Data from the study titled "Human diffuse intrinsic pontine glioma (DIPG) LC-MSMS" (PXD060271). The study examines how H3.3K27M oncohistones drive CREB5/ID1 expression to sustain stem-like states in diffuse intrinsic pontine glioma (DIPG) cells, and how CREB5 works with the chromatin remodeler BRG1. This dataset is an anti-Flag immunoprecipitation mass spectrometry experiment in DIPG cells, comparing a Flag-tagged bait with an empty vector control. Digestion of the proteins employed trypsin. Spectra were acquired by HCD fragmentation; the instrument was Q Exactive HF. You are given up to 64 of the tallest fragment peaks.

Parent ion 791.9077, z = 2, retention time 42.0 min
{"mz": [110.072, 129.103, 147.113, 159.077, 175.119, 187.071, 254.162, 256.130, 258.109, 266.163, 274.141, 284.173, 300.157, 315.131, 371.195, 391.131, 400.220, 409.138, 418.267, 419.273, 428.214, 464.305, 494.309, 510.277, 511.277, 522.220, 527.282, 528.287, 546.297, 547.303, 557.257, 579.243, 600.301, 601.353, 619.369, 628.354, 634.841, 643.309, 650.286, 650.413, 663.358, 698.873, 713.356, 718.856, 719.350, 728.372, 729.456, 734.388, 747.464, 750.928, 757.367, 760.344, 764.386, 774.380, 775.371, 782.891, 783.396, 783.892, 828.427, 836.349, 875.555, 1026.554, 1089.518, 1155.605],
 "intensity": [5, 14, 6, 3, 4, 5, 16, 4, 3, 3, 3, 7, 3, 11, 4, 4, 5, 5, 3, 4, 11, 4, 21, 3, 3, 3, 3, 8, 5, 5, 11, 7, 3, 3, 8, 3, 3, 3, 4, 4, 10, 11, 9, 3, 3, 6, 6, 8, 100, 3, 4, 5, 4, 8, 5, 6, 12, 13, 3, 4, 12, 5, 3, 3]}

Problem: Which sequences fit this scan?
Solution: DAAGLEC[+47.9847]KPRPLHK
Certainty: 0.90
Lower-ranked matches: none

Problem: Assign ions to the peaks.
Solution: 147.113: y1+ | 284.173: y2+ | 494.309: y4+ | 650.413: y5+ | 747.464: y6+ | 875.555: y7+ | 1026.554: y8+ | 1155.605: y9+ | 634.841: y10++ | 663.358: y11++ | 698.873: y12++ | 734.388: y13++ | 187.071: b2+ | 258.109: b3+ | 315.131: b4+ | 428.214: b5+ | 557.257: b6+ | 836.349: b8+ | 718.856: b13++ | 129.103: y1-H2O+ | 266.163: y2-H2O+ | 159.077: a2+ | 400.220: a5+ | 782.891: p-H2O++ | 783.396: p-NH3++ | 254.162: internal PR | 300.157: internal GLE | 371.195: internal AGLE | 391.131: internal EC[+47.9847]K-H2O | 409.138: internal EC[+47.9847]K | 522.220: internal LEC[+47.9847]K | 110.072: imm. H | 783.892: p-NH3++ isotope

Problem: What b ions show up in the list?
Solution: b2, b3, b4, b5, b6, b8 and b13.

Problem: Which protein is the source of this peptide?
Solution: Serrate RNA effector molecule homolog (SRRT, Q9BXP5), residues 406 to 419.

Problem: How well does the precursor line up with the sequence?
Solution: The expected m/z is 791.9039, making the error +4.7 ppm.

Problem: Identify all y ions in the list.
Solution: y1, y2, y4, y5, y6, y7, y8, y9, y10, y11, y12 and y13.